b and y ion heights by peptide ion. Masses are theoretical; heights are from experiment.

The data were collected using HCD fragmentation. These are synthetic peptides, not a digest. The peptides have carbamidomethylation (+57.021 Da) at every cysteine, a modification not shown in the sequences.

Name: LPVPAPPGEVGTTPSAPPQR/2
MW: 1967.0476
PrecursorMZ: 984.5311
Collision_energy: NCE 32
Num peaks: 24
175.119 2 y1
211.144 17 b2
310.213 7 b3
400.230 1 y3
407.265 4 b4
478.302 6 b5
497.283 11 y4
568.320 1 y5
697.357 5 y14^2+
745.884 100 y15^2+
752.405 8 y7
781.402 2 y16^2+
829.928 8 y17^2+
853.453 2 y8
879.463 2 y18^2+
954.500 2 y9
1011.522 7 y10
1110.590 5 y11
1296.654 2 y13
1393.707 13 y14
1490.760 16 y15
1561.797 2 y16
1658.850 9 y17
1757.918 1 y18

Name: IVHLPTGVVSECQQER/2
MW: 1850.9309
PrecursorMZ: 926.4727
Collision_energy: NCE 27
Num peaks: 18
175.119 1 y1
350.219 69 b3
463.303 43 b4
661.403 1 b6
695.325 3 y12^2+
720.309 3 y5
751.867 3 y13^2+
817.493 3 b8
820.396 21 y14^2+
869.931 3 y15^2+
916.561 2 b9
936.384 6 y7
1035.452 5 y8
1134.521 2 y9
1191.542 3 y10
1292.590 3 y11
1389.643 100 y12
1502.727 11 y13

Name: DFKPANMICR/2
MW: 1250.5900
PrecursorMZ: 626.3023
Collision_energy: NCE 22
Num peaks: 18
175.119 1 y1
263.103 3 b2
335.150 1 y2
391.198 10 b3
431.207 5 y7^2+
448.234 1 y3
488.250 1 b4
495.255 31 y8^2+
559.287 1 b5
568.789 56 y9^2+
579.274 1 y4
673.330 1 b6
693.317 2 y5
764.354 2 y6
861.407 100 y7
917.455 1 b8
989.502 1 y8
1077.486 1 b9

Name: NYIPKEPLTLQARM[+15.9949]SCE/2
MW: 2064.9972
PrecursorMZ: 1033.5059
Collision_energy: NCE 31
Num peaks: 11
278.114 100 b2
391.198 55 b3
745.388 14 b6
838.411 54 y14^2+
894.953 9 y15^2+
897.355 5 y7
1010.439 6 y8
1111.487 6 y9
1321.624 55 y11
1450.667 12 y12
1675.814 38 y14

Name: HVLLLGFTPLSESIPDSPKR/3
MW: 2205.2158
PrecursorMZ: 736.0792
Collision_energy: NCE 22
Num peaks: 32
175.119 4 y1
237.135 47 b2
244.153 8 y4^2+
350.193 18 y6^2+
406.735 4 y7^2+
441.266 4 b8^2+
463.303 13 b4
487.299 6 y4
546.334 4 b10^2+
558.288 9 y10^2+
576.387 19 b5
589.850 6 b11^2+
614.830 6 y11^2+
633.408 5 b6
663.357 25 y12^2+
697.888 10 b13^2+
699.378 100 y6
713.880 9 y13^2+
780.477 8 b7
787.415 8 y14^2+
815.925 30 y15^2+
872.467 22 y16^2+
881.524 22 b8
899.495 4 y8
929.009 14 y17^2+
985.552 81 y18^2+
1028.537 4 y9
1035.086 8 y19^2+
1091.661 8 b10
1115.569 8 y10
1325.706 5 y12
1507.852 6 b14